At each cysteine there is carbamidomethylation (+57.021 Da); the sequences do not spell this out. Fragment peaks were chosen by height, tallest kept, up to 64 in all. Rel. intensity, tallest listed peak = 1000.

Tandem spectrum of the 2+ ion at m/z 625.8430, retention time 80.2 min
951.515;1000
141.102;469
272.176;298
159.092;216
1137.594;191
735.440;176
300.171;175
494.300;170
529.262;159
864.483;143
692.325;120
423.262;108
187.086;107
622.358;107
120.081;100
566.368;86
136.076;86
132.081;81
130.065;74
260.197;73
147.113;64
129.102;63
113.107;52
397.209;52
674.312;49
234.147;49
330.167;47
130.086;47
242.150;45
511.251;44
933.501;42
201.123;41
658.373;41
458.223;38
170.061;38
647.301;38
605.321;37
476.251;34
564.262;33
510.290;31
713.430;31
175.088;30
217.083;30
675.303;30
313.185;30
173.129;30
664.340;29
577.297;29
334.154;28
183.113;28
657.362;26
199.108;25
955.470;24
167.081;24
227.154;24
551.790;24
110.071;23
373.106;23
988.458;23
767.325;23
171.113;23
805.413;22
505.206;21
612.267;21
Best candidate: IWSELQAYIK (almost certain, 99%)
Modifications: none
Elemental formula: C60H91N13O16
Precursor mass error: +0.6 ppm
Intensity explained: 58%
Bond coverage: 9 of 9
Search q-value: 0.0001
Protein: Adenylyl cyclase-associated protein 2 (Cap2, P52481)
Position in protein: 192-201
Organism: Rattus norvegicus
Order not fixed by the main ion series: none
Ions assigned: {"129.102": "y(1)-H2O", "130.086": "y(1)-NH3", "136.076": "imm Y", "147.113": "y(1)", "159.092": "imm W", "217.083": "internal SE", "242.150": "internal LQ", "260.197": "y(2)", "272.176": "a(2)", "300.171": "b(2)", "313.185": "internal LQA", "330.167": "internal SEL", "423.262": "y(3)", "458.223": "internal SELQ", "476.251": "internal LQAY", "494.300": "y(4)", "622.358": "y(5)", "735.440": "y(6)", "864.483": "y(7)", "933.501": "y(8)-H2O", "951.515": "y(8)", "1137.594": "y(9)"}

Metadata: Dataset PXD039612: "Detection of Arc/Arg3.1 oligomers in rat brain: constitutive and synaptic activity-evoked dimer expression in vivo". The sample was taken from Rattus norvegicus. Protease used: trypsin. Precursors were fragmented using HCD; instrument: Orbitrap Exploris 480.